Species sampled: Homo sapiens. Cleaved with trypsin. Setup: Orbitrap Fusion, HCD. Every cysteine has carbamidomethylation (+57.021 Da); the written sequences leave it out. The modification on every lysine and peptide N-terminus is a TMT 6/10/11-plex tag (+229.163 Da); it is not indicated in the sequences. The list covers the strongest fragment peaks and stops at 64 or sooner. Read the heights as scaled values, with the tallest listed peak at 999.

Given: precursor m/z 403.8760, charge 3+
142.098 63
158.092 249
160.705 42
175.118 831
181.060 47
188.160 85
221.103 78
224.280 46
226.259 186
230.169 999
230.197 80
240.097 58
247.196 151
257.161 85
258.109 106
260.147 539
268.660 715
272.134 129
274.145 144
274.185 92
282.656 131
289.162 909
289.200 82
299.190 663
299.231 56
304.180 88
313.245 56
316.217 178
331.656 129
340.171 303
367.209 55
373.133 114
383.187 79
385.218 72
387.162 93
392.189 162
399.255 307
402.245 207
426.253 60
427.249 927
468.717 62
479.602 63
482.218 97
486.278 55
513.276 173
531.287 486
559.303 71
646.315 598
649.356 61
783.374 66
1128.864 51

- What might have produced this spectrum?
  #1 S(-18.01)QHDEQVR (90%)

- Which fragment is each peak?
  230.169	cleaved tag
427.249	b2
175.118	y1
299.190	b1
646.315	y5
531.287	y4
399.255	a2
340.171	b4++
158.092	y1-NH3
402.245	y3
513.276	y4-H2O
392.189	y6++
274.145	b3-NH3++
282.656	b3++
331.656	b4-NH3++
373.133	internal DEQ
258.109	internal EQ
274.185	y2
257.161	y2-NH3
383.187	y6-H2O++
385.218	y3-NH3
783.374	y6
468.717	b6++
240.097	internal EQ-H2O